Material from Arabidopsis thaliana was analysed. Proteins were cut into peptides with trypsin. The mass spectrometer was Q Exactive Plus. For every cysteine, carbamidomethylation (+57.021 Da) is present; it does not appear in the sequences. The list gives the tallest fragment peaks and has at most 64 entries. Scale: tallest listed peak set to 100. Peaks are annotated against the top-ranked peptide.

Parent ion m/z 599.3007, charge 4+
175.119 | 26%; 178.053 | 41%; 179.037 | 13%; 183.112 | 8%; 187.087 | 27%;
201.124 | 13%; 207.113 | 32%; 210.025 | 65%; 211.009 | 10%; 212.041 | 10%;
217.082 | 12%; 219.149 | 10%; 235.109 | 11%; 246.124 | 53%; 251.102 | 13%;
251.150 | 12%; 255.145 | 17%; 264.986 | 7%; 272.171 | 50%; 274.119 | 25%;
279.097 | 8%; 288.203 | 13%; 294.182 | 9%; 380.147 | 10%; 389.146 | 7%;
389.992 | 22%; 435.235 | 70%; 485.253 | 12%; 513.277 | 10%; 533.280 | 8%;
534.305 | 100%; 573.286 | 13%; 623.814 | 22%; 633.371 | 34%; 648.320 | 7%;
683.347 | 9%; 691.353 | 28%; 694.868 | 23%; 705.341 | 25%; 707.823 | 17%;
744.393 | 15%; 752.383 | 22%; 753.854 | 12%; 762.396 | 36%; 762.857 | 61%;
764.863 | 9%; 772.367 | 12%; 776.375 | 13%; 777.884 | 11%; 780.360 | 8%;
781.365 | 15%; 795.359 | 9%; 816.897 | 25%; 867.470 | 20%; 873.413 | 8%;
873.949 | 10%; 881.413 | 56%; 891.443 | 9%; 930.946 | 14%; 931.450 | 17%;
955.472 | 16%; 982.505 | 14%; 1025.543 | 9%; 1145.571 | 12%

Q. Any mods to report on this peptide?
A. Yes - deamidation on N8.

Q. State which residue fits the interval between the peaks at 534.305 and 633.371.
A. Spacing 99.066 -> valine (V), residue mass 99.068.

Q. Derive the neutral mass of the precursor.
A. 2393.174 Da, where the mass equals 4 times (m/z − 1.00728).

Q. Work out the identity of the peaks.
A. 175.119 = y1 +R; 272.171 = y2 +P; 435.235 = y3 +Y; 534.305 = y4 +V; 633.371 = y5 +V; 694.868 = y13++; 752.383 = y14++ +N(deam); 873.949 = y16++ +DK; 955.472 = y17++ +Y; 744.393 = y20+++ +AIH; 235.109 = b2 +YA; 485.253 = b4 +IH; 648.320 = b5 +Y; 891.443 = b7 +DK; 781.365 = b14++; 816.897 = b15++ +A; 881.413 = b16++ +E; 930.946 = b17++ +V; 255.145 = y2-NH3; 873.413 = b7-H2O; 772.367 = b14-H2O++; 207.113 = a2; 251.102 = internal-YD-CO; 251.150 = internal-IH; 279.097 = internal-YD; 931.450 = b17++ M+1

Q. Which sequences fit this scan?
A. YAIHYDKN(deam)GRPSGTAEVVYPR, probability 0.98

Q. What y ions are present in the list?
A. y1, y2, y3, y4, y5, y13, y14, y16, y17 and y20.

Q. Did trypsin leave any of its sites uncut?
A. The peptide has 1, after K7.

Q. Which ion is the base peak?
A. For m/z 534.305, the assignment is y4: the last 4 residues (VYPR), charge 1+.

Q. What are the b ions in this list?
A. b2, b4, b5, b7, b14, b15, b16 and b17.